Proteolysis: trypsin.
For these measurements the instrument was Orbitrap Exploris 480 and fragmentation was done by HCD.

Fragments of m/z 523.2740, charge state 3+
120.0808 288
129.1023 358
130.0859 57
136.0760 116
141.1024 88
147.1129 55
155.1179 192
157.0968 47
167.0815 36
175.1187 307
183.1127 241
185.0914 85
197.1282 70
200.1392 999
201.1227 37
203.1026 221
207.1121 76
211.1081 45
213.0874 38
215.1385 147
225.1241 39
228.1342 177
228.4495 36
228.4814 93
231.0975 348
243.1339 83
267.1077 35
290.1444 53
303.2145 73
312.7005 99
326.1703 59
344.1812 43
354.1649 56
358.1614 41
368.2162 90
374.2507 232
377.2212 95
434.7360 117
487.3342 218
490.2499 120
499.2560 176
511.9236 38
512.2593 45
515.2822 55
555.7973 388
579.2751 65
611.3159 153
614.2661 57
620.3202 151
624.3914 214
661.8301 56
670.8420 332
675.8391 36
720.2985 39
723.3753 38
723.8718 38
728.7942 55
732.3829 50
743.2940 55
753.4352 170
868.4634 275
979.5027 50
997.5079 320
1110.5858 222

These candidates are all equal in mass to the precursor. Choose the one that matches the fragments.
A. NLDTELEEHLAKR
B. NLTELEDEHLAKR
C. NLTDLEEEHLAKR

(B)
Ion matches (b and y): 10 for A, 17 for B and 11 for C.

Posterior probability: 0.99
Explained peaks: 175.1187 y1 | 303.2145 y2 | 374.2507 y3 | 487.3342 y4 | 624.3914 y5 | 312.7005 y5 2+ | 753.4352 y6 | 377.2212 y6 2+ | 868.4634 y7 | 434.7360 y7 2+ | 997.5079 y8 | 499.2560 y8 2+ | 1110.5858 y9 | 555.7973 y9 2+ | 620.3202 y10 2+ | 670.8420 y11 2+ | 228.1342 b2 | 368.2162 y6-H2O 2+ | 979.5027 y8-H2O | 490.2499 y8-H2O 2+ | 611.3159 y10-H2O 2+ | 211.1081 b2-NH3 | 200.1392 a2 | 197.1282 internal-LT-H2O | 203.1026 internal-TE-CO | 213.0874 internal-TE-H2O | 215.1385 internal-LT | 225.1241 internal-EL-H2O | 231.0975 internal-TE | 243.1339 internal-EL | 267.1077 internal-EH | 326.1703 internal-LTE-H2O | 344.1812 internal-LTE | 358.1614 internal-LED